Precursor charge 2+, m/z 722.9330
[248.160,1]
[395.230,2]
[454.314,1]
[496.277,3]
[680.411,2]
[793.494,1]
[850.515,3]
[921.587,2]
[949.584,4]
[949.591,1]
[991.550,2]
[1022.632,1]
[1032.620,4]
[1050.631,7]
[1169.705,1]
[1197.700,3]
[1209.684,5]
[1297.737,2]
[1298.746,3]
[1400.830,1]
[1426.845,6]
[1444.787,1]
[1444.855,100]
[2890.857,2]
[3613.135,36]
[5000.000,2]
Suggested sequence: LLARPELGVTFTK
Posterior probability: 0.99
PTMs: none
Chemical formula: C67H113N17O18
Mass error: +4.5 ppm
Intensity explained: 72%
Cleavages seen: 8 of 12
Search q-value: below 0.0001
Measured neutral mass: 1443.851 Da
Marked peaks: y2 248.160 | y3 395.230 | b4 454.314 | y4 496.277 | b6 680.411 | b7 793.494 | b8 850.515 | a9 921.587 | b9 949.584 | y9 991.550 | a10 1022.632 | b10-H2O 1032.620 | b10 1050.631 | a11 1169.705 | b11 1197.700 | b12 1298.746 | p 1444.855

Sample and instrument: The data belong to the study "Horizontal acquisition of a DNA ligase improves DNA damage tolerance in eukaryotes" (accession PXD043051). Sample organism: Adineta vaga. The sample: material: whole animal soluble protein extract. Peptides were produced with trypsin as the protease. The measurements were made on timsTOF Pro.